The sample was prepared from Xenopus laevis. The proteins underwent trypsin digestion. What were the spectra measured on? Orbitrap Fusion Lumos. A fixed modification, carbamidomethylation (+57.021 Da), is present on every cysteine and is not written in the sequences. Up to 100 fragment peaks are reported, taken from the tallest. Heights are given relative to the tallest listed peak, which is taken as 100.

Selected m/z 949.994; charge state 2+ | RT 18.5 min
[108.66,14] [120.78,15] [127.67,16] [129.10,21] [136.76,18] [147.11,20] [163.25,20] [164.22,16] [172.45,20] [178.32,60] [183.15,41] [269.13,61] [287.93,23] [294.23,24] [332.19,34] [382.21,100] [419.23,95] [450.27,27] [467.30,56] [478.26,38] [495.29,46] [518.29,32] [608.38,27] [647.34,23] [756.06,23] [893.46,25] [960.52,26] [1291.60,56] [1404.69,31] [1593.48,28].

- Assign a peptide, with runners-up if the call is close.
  {"LPGNLLSEDGKQEVSGQK": 0.99}

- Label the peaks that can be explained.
  - y1-18, 129.10
- y1, 147.11
- a2, 183.15
- internal-PGN, 269.13
- y3, 332.19
- b4, 382.21
- y4, 419.23
- a5, 467.30
- b5-17, 478.26
- b5, 495.29
- y5, 518.29
- b6, 608.38
- y6, 647.34
- y17(2+), 893.46
- y9, 960.52
- y12, 1291.60
- y13, 1404.69